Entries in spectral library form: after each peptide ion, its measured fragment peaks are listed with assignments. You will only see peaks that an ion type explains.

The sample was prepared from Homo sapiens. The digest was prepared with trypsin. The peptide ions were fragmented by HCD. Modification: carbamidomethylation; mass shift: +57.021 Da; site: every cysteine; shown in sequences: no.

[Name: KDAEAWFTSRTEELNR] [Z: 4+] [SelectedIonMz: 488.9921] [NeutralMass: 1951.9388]
# m/e	intensity	Annotation
159.092	100	Imm-W
553.283	92	y9++
626.817	79	y10++
502.759	30	y8++
515.245	22	b5+
617.812	22	y10-H2O++
175.119	21	y1+
315.165	15	b3+
701.323	15	b6+
228.134	13	internal LN
761.378	12	y6+
244.131	11	b2+
402.245	9	y3+
497.231	8	b5-H2O+
544.774	7	y9-NH3++
444.210	7	b4+
544.278	7	y9-H2O++
272.136	6	y2-NH3+
316.114	5	internal DAE
673.331	5	a6+
226.118	5	b2-H2O+
987.480	5	y8-NH3+
158.092	5	y1-NH3+
387.151	5	internal DAEA
426.201	5	b4-H2O+
660.326	5	y5+
719.856	5	y11++
487.252	5	a5+
187.071	4	internal DA
289.163	4	y2+
710.852	4	y11-H2O++
297.157	3	b3-H2O+
201.087	3	internal AE
Match confidence: 99%

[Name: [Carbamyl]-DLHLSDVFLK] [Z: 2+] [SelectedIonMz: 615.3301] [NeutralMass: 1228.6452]
# m/e	intensity	Annotation
110.072	100	Imm-H
120.081	57	Imm-F
147.113	56	y1+
86.097	56	Imm-L/I
129.102	39	y1-H2O+
409.183	34	b3+
130.086	32	y1-NH3+
251.150	26	internal LH
260.197	23	y2+
724.327	20	b6+
821.473	18	y7+
223.155	15	internal LH-CO
823.390	14	b7+
522.266	14	b4+
407.264	13	y3+
708.388	12	y6+
479.771	6	y8++
795.398	6	a7+
506.334	5	y4+
381.189	5	a3+
453.207	5	internal HLSD
247.145	5	internal VF
302.137	4	internal SDV
449.203	4	internal SDVF
316.150	4	internal LSD
159.040	3	b1+
Match confidence: 99%

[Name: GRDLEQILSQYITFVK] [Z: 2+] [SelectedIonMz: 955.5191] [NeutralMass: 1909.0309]
# m/e	intensity	Annotation
494.295	100	y4+
925.506	77	b8+
246.180	76	y2+
1140.595	68	b10+
393.248	67	y3+
147.112	63	y1+
652.333	62	b11++
812.422	59	b7+
1416.743	51	b12+
1303.659	51	b11+
571.282	43	b5+
759.397	39	b13++
120.080	36	Imm-F
136.075	32	Imm-Y
699.339	32	b6+
129.102	31	y1-H2O+
750.392	31	b13-H2O++
1517.789	31	b13+
130.086	30	y1-NH3+
1664.860	30	b14+
249.122	26	internal TF
985.530	26	y8+
360.190	26	internal YIT-H2O
607.380	25	y5+
1012.538	24	b9+
1388.748	23	a12+
946.514	22	parent-H2O++
1763.925	21	b15+
1098.614	18	y9+
770.441	17	y6+
1499.779	17	b13-H2O+
463.256	17	b8++
570.802	16	b10++
329.151	16	b3+
216.097	16	internal SQ
784.427	15	a7+
561.797	14	b10-H2O++
1275.662	13	a11+
221.127	13	internal TF-CO
823.926	13	b14-H2O++
379.160	12	internal SQY
228.170	11	y2-H2O+
897.515	11	a8+
708.875	11	b12++
1636.864	11	a14+
898.503	11	y7+
492.244	10	internal LSQY
1339.756	10	y11+
378.201	10	internal YIT
214.129	10	b2+
506.773	10	b9++
643.328	10	b11-H2O++
197.102	9	b2-NH3+
832.931	9	b14++
Match confidence: 99%